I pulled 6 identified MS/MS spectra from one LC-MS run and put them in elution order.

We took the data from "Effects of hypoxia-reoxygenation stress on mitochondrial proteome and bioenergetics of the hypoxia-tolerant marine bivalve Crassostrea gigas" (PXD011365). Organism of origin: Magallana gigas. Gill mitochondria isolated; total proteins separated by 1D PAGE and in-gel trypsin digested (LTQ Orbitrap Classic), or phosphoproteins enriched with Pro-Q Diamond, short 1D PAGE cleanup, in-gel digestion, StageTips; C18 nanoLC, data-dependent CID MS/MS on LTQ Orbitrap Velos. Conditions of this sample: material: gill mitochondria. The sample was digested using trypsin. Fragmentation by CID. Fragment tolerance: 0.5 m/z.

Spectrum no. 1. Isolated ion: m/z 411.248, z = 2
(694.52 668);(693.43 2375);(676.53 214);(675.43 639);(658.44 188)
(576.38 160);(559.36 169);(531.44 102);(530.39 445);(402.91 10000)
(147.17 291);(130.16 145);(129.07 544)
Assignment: KYNVAVK, probability 0.99
Intensity explained: 36%
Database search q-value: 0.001
Peaks accounted for: {"y1-H2O": 129.07, "y1": 147.17, "y5": 530.39, "y5 isotope": 531.44, "b5-NH3": 559.36, "b5": 576.38, "b6-NH3": 658.44, "b6": 675.43, "b6 isotope": 676.53, "y6": 693.43, "y6 isotope": 694.52}

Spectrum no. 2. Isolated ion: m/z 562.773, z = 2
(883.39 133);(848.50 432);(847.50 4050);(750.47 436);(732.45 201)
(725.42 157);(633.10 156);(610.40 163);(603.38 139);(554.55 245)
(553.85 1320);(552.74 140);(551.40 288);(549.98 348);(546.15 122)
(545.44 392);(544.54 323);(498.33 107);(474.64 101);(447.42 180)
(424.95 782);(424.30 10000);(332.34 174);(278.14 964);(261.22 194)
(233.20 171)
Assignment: YNPPIDSYR, probability 0.90
Intensity explained: 80%
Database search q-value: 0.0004
Peaks accounted for: {"b2": 278.14, "y7^2+": 424.30, "p-H2O^2+": 553.85, "y6-H2O": 732.45, "y6": 750.47, "y7": 847.50, "y7 isotope": 848.50}

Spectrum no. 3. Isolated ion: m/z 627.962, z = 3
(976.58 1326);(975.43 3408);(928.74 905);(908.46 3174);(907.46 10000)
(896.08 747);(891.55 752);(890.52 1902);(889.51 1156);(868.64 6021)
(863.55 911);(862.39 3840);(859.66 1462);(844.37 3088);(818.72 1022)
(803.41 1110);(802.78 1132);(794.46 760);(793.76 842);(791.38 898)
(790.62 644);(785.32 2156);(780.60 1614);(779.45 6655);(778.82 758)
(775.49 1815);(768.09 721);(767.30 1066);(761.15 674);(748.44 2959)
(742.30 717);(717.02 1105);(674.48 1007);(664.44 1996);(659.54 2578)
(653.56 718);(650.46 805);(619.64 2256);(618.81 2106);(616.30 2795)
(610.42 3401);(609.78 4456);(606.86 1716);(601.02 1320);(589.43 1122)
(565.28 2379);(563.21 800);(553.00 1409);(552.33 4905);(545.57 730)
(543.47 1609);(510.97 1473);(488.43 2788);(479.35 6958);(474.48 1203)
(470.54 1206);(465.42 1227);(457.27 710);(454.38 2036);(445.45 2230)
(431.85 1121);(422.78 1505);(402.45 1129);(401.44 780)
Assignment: M[+15.9949]VERGDASIQDVDTAMK, probability 0.99
Intensity explained: 59%
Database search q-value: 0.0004
Peaks accounted for: {"b8^2+": 431.85, "y8^2+": 454.38, "b9-H2O^2+": 479.35, "b9^2+": 488.43, "y9^2+": 510.97, "b10-H2O^2+": 543.47, "b10^2+": 552.33, "y5": 565.28, "b11^2+": 609.78, "b12-H2O^2+": 650.46, "b12^2+": 659.54, "y6": 664.44, "b13^2+": 717.02, "b14^2+": 767.30, "y7": 779.45, "y7 isotope": 780.60, "b8-H2O": 844.37, "b8": 862.39, "b8 isotope": 863.55, "b16^2+": 868.64, "y8": 907.46, "y8 isotope": 908.46, "b9": 975.43, "b9 isotope": 976.58}

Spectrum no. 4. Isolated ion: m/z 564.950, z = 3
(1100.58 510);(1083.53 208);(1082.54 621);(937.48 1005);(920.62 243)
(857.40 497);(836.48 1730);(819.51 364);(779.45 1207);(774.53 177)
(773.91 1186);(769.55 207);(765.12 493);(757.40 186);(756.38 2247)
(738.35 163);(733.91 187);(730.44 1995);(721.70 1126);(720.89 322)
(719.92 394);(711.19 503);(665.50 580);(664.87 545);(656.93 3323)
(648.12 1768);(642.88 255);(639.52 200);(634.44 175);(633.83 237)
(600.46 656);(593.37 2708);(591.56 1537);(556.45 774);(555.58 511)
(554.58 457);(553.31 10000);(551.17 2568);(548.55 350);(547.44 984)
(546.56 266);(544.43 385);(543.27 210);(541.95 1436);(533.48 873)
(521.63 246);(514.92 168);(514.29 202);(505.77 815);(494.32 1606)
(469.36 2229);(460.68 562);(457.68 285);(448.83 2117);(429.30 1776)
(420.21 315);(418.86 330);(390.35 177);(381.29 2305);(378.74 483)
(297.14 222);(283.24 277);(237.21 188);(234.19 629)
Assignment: HVQEVYTGNNGIFSK, probability 0.99
Intensity explained: 64%
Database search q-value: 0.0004
Peaks accounted for: {"y2": 234.19, "b2": 237.21, "b6^2+": 378.74, "y3": 381.29, "y8^2+": 418.86, "b7-H2O^2+": 420.21, "b7^2+": 429.30, "b8-H2O^2+": 448.83, "b8^2+": 457.68, "y9^2+": 469.36, "y4 or b4": 494.32, "b9-H2O^2+": 505.77, "y10-H2O^2+": 541.95, "y10^2+ or y5": 551.17, "b11-H2O^2+ or y11-H2O^2+": 591.56, "b5": 593.37, "b12-H2O^2+": 648.12, "b12^2+": 656.93, "y12^2+": 664.87, "y6": 665.50, "y13-H2O^2+": 719.92, "b13^2+": 730.44, "b6": 756.38, "b6 isotope": 757.40, "b14^2+": 773.91, "y7": 779.45, "y8": 836.48, "b7": 857.40, "y9": 937.48, "y10-H2O": 1082.54, "y10": 1100.58}

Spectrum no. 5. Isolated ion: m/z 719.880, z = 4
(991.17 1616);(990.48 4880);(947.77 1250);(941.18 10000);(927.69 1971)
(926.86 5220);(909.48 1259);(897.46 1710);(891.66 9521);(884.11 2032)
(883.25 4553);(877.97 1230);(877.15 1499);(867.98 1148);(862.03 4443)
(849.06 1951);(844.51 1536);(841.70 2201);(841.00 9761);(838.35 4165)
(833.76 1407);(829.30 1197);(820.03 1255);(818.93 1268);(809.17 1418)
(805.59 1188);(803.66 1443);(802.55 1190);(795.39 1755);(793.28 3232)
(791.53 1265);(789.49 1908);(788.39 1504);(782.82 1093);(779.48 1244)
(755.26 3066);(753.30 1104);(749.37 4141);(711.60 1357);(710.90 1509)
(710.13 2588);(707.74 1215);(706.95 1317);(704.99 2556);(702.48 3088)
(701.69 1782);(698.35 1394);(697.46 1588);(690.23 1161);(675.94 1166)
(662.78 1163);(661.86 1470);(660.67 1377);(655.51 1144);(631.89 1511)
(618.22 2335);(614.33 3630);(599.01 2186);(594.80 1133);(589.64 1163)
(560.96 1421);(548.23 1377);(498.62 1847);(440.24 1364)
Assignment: FQAPAVPSVVVTPGAEYTDIELTGMRK, probability 0.90
Intensity explained: 32%
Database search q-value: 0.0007
Peaks accounted for: {"b6": 614.33, "b14^2+": 675.94, "b15-H2O^2+": 702.48, "y21^3+": 755.26, "y15^2+": 841.00, "y16^2+": 891.66, "b9": 897.46, "y17^2+": 941.18, "y18^2+": 990.48}

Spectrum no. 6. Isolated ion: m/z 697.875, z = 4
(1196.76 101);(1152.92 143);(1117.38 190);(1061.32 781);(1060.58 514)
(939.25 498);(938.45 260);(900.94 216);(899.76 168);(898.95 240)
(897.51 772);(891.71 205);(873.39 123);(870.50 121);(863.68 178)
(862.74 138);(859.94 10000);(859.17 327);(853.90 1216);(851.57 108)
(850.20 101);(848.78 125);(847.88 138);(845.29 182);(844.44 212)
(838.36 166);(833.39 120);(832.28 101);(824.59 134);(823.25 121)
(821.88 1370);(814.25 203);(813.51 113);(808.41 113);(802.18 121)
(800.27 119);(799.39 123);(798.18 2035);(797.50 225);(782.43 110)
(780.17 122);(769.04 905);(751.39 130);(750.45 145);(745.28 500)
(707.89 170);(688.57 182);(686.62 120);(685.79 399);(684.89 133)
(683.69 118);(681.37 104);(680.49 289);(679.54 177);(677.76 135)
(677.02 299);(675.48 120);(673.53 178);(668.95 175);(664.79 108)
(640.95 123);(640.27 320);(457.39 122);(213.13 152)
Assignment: VLNASALPLLGHLHPEFTQIM[+15.9949]DEVK, probability 0.99
Intensity explained: 61%
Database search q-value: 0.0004
Peaks accounted for: {"y11^2+": 677.02, "b19^3+": 680.49, "y20^3+": 769.04, "y21^3+": 798.18, "y22^3+": 821.88, "y23-NH3^3+ or y23-H2O^3+": 853.90, "y23^3+": 859.94, "y15^2+": 898.95, "y18^2+": 1060.58}